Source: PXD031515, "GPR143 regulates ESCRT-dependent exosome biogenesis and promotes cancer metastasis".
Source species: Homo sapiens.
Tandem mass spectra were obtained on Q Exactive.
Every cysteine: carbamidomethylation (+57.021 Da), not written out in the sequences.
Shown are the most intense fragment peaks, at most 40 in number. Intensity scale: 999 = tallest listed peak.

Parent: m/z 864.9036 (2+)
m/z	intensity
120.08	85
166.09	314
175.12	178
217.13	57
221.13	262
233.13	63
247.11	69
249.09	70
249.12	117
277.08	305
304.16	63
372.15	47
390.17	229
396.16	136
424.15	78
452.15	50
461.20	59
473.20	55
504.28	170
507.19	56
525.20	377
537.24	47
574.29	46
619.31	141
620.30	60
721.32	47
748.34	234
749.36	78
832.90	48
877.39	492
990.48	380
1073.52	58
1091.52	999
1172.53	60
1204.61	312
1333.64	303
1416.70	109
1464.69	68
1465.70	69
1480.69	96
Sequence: TFM[+15.9949]EITLEEDSIER
Confidence in the match: 99%
Monoisotopic mass: 1727.7924 Da
Precursor mass error: +0.2 ppm
Bonds covered: 11 of 13
Peak annotations: immonium F (120.08), y1+ (175.12), a2+ (221.13), int M[+15.9949]E-CO (249.09), b2+ (249.12), int M[+15.9949]E (277.08), y2+ (304.16), int M[+15.9949]EI-H2O (372.15), int M[+15.9949]EI (390.17), b3+ (396.16), int FM[+15.9949]E (424.15), b4-CH4SO+ (461.20), y4+ (504.28), b4-H2O+ (507.19), b4+ (525.20), int FM[+15.9949]EI (537.24), b5-CH4SO+ (574.29), y5+ (619.31), b6-H2O+ (721.32), y6+ (748.34), prec-CH4SO++ (832.90), y7+ (877.39), y8+ (990.48), y9-H2O+ (1073.52), y9+ (1091.52), y10+ (1204.61), y11+ (1333.64), y12-CH4SO+ (1416.70), y12+ (1480.69)